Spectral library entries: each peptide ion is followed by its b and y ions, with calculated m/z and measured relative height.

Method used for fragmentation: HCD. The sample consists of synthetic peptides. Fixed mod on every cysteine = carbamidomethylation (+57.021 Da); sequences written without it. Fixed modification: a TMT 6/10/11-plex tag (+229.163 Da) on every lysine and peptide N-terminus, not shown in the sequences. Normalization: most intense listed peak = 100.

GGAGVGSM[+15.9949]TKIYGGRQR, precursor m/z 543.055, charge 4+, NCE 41
{175.12, 16} "y1"
{287.16, 2} "y5++"
{303.18, 4} "y2"
{344.21, 6} "b2"
{368.70, 4} "y6++"
{402.91, 24} "y8+++"
{415.25, 16} "b3"
{425.24, 4} "y7++"
{436.60, 4} "y9+++"
{472.27, 100} "b4"
{516.30, 12} "y4"
{571.34, 24} "b5"
{573.32, 8} "y5"
{603.87, 6} "y8++"
{628.36, 27} "b6"
{654.39, 8} "y9++"
{660.87, 4} "b10++"
{715.39, 10} "b7"
{736.38, 10} "y6"
{849.47, 2} "y7"

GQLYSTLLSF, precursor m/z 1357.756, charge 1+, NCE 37
{253.12, 1} "y2"
{287.19, 20} "b1"
{415.25, 100} "b2"
{528.33, 79} "b3"
{691.40, 69} "b4"
{778.43, 60} "b5"
{879.48, 59} "b6"
{992.56, 28} "b7"
{1105.65, 9} "b8"
{1192.68, 2} "b9"

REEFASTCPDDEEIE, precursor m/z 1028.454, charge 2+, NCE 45
{148.06, 79} "y1"
{261.14, 33} "y2"
{386.27, 95} "b1"
{515.31, 46} "b2"
{525.77, 41} "b7++"
{605.79, 33} "b8++"
{644.36, 100} "b3"
{711.83, 44} "b10++"
{769.34, 54} "b11++"
{791.42, 53} "b4"
{862.46, 42} "b5"
{949.49, 34} "b6"
{1050.54, 28} "b7"
{1422.65, 10} "b10"
{1537.68, 9} "b11"

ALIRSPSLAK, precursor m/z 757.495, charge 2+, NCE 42
{301.21, 78} "b1"
{376.28, 56} "y1"
{414.29, 100} "b2"
{447.31, 31} "y2"
{477.80, 2} "b7++"
{494.31, 5} "y7++"
{527.38, 51} "b3"
{534.34, 1} "b8++"
{550.85, 3} "y8++"
{560.40, 12} "y3"
{569.86, 2} "b9++"
{607.40, 2} "y9++"
{647.43, 7} "y4"
{683.48, 31} "b4"
{744.48, 44} "y5"
{770.51, 10} "b5"
{831.51, 24} "y6"
{954.59, 4} "b7"
{987.61, 4} "y7"
{1067.68, 5} "b8"
{1100.70, 2} "y8"
{1138.71, 7} "b9"

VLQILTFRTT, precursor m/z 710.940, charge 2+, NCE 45
{120.07, 6} "y1"
{329.24, 100} "b1"
{377.21, 7} "y3"
{442.32, 51} "b2"
{524.28, 6} "y4"
{570.38, 92} "b3"
{600.89, 2} "b8++"
{625.33, 4} "y5"
{683.47, 35} "b4"
{738.41, 4} "y6"
{796.55, 12} "b5"
{851.50, 3} "y7"
{897.60, 5} "b6"
{979.56, 4} "y8"
{1044.67, 2} "b7"
{1092.64, 6} "y9"

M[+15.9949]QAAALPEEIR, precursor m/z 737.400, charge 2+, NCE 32
{175.12, 63} "y1"
{288.20, 100} "y2"
{377.21, 13} "b1"
{417.25, 29} "y3"
{576.30, 8} "b3"
{643.34, 21} "y5"
{647.34, 11} "b4"
{718.38, 21} "b5"
{756.43, 13} "y6"
{827.46, 16} "y7"
{831.46, 34} "b6"
{898.50, 24} "y8"
{969.54, 26} "y9"
{1057.55, 5} "b8"
{1097.59, 32} "y10"
{1186.60, 13} "b9"

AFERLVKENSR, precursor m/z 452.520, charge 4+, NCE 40
{175.12, 100} "y1"
{262.15, 10} "y2"
{301.21, 50} "b1"
{367.21, 25} "b4++"
{376.19, 20} "y3"
{410.92, 15} "y8+++"
{423.76, 6} "b5++"
{431.75, 42} "y5++"
{434.95, 10} "b7+++"
{448.28, 58} "b2"
{473.29, 7} "b6++"
{477.96, 17} "b8+++"
{481.29, 50} "y6++"
{502.96, 9} "y10+++"
{505.24, 14} "y4"
{515.98, 14} "b9+++"
{537.83, 40} "y7++"
{544.99, 33} "b10+++"
{577.32, 34} "b3"

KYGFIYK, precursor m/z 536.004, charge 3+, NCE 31
{270.17, 2} "y2++"
{294.22, 42} "b1++"
{326.72, 1} "y3++"
{375.75, 35} "b2++"
{376.28, 31} "y1"
{404.26, 42} "b3++"
{477.79, 100} "b4++"
{534.34, 53} "b5++"
{539.34, 54} "y2"
{587.43, 5} "b1"
{615.87, 17} "b6++"
{652.42, 26} "y3"
{799.49, 10} "y4"
{856.51, 13} "y5"
{954.58, 5} "b4"
{1019.58, 13} "y6"
{1230.73, 2} "b6"

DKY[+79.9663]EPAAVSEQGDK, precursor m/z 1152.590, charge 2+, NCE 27
{345.20, 20} "b1"
{376.28, 100} "y1"
{491.30, 5} "y2"
{548.32, 16} "y3"
{676.38, 19} "y4"
{702.46, 5} "b2"
{805.43, 6} "y5"
{892.46, 23} "y6"
{945.48, 5} "b3"
{964.96, 9} "b13++"
{980.50, 69} "y13++"
{991.53, 9} "y7"
{1062.56, 11} "y8"
{1074.53, 40} "b4"
{1230.65, 19} "y10"
{1242.62, 7} "b6"
{1313.65, 4} "b7"
{1359.70, 3} "y11"
{1412.72, 8} "b8"
{1628.80, 2} "b10"
{1928.90, 4} "b13"

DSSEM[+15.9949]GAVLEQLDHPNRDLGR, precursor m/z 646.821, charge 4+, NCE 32
{175.12, 20} "y1"
{232.14, 3} "y2"
{345.22, 29} "y3"
{365.70, 1} "y6++"
{414.23, 10} "y7++"
{432.23, 8} "b2"
{460.25, 4} "y4"
{482.76, 100} "y8++"
{519.26, 19} "b3"
{521.61, 2} "y13+++"
{540.27, 5} "y9++"
{596.81, 8} "y10++"
{597.32, 5} "y16+++"
{616.35, 4} "y5"
{648.30, 47} "b4"
{660.84, 16} "y11++"
{725.36, 33} "y12++"
{781.91, 44} "y13++"
{795.34, 4} "b5"
{827.45, 6} "y7"
{831.44, 33} "y14++"
{852.36, 23} "b6"
{895.47, 14} "y16++"
{923.40, 25} "b7"
{964.51, 6} "y8"
{1022.47, 7} "b8"

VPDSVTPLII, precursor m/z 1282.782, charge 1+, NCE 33
{245.19, 7} "y2"
{329.24, 100} "b1"
{358.27, 1} "y3"
{426.29, 3} "b2"
{455.32, 19} "y4"
{541.32, 65} "b3"
{556.37, 7} "y5"
{628.35, 38} "b4"
{727.42, 53} "b5"
{828.47, 82} "b6"
{925.52, 3} "b7"
{954.55, 10} "y9"
{1038.60, 28} "b8"
{1151.69, 21} "b9"

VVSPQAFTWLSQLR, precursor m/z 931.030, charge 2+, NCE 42
{175.12, 30} "y1"
{288.20, 6} "y2"
{329.24, 100} "b1"
{416.26, 3} "y3"
{428.31, 49} "b2"
{503.29, 8} "y4"
{515.34, 33} "b3"
{616.38, 5} "y5"
{740.45, 11} "b5"
{802.46, 6} "y6"
{811.49, 14} "b6"
{903.50, 5} "y7"
{958.56, 6} "b7"
{1050.57, 4} "y8"
{1059.60, 7} "b8"
{1121.61, 5} "y9"
{1249.67, 2} "y10"
{1346.72, 13} "y11"
{1433.75, 9} "y12"
{1532.82, 8} "y13"

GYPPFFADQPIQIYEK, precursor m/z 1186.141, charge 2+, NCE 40
{287.19, 92} "b1"
{376.28, 47} "y1"
{450.26, 100} "b2"
{505.32, 21} "y2"
{547.31, 14} "b3"
{668.38, 35} "y3"
{781.47, 14} "y4"
{791.43, 18} "b5"
{909.52, 11} "y5"
{938.50, 7} "b6"
{1009.53, 3} "b7"
{1022.61, 2} "y6"
{1119.66, 16} "y7"
{1124.56, 9} "b8"
{1247.72, 2} "y8"
{1252.62, 4} "b9"